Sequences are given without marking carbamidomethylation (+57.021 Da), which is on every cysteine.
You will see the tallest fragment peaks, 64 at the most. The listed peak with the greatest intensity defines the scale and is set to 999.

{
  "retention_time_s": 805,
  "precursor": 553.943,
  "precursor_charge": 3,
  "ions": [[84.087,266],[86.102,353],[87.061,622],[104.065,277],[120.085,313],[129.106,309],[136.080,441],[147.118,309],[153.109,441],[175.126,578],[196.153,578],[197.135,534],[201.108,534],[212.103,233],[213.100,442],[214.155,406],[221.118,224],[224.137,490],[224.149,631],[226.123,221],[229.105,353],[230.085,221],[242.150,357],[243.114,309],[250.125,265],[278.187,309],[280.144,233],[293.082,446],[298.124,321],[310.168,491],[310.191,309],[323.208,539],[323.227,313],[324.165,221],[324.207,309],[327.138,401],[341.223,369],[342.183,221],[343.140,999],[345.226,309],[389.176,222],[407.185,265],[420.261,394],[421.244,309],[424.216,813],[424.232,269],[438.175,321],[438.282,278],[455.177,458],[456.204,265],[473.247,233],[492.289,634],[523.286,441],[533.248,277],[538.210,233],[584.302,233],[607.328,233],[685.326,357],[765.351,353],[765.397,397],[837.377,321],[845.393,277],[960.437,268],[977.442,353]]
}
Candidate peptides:
1) QLVPMNPDNQVNYK, secure
Modified residues: none | Chemical formula: C72H114N20O23S | Calculated mass: 1658.8086 Da | Intensity explained: 34% | Bond coverage: 9 of 13 | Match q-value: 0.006 | Precursor neutral mass: 1658.807 Da | Residues the ladder does not order: Q1-L2, M5-N6, P7-D8, N9-Q10
Interpreted peaks: 147.118 y1, 310.168 y2, 424.216 y3, 523.286 y4, 765.397 y6, 977.442 y8, 242.150 b2, 341.223 b3, 438.282 b4, 129.106 y1-H2O, 407.185 y3-NH3, 960.437 y8-NH3, 224.137 b2-H2O, 323.208 b3-H2O, 420.261 b4-H2O, 421.244 b4-NH3, 214.155 a2, 342.183 int(NQV), 343.140 int(PMN)

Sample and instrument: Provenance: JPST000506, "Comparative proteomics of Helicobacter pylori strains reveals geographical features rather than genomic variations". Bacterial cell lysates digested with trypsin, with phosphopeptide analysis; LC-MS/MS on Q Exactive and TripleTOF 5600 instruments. Digestion protease: trypsin.